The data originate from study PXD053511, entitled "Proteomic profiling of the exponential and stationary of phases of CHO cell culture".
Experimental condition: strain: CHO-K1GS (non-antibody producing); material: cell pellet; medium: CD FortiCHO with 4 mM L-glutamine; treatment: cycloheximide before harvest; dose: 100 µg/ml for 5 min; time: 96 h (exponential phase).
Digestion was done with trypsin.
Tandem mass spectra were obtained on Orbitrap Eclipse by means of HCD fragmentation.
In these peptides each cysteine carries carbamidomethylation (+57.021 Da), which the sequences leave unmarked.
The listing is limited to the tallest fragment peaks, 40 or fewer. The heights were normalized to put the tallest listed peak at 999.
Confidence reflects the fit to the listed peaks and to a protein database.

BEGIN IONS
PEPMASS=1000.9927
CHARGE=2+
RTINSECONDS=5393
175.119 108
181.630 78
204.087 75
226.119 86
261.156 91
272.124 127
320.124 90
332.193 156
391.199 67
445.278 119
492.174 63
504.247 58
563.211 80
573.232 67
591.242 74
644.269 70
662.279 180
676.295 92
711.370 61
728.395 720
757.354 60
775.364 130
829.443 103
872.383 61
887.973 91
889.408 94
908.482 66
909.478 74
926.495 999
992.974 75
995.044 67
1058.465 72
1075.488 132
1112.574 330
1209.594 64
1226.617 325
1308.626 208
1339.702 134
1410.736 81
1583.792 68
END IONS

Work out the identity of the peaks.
[(261.16, "y2"), (332.19, "y3"), (445.28, "y4"), (728.40, "y7"), (829.44, "y8"), (926.50, "y9"), (1112.57, "y10"), (1226.62, "y11"), (1339.70, "y12"), (1410.74, "y13"), (272.12, "b3"), (591.24, "b6"), (662.28, "b7"), (775.36, "b8"), (889.41, "b9"), (1075.49, "b10"), (711.37, "y7-NH3"), (908.48, "y9-H2O"), (1209.59, "y11-NH3"), (573.23, "b6-H2O"), (644.27, "b7-H2O"), (757.35, "b8-H2O"), (872.38, "b9-NH3"), (1058.47, "b10-NH3"), (320.12, "internal GDF"), (909.48, "y9-H2O iso1")]

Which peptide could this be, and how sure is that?
VGDFGDAINWPTPGEIANK
Conf.: 0.99

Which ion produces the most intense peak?
The peak at m/z 926.495 belongs to y9, i.e. the last 9 residues (PTPGEIANK), charge 1+.

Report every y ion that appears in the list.
y2, y3, y4, y7, y8, y9, y10, y11, y12 and y13.

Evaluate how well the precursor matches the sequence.
Calc. m/z 1000.9893, error +3.4 ppm.

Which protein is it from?
LOW QUALITY PROTEIN: la-related protein 1 isoform X2 (Larp1, A0A8C2MEK4), residues 140 to 158.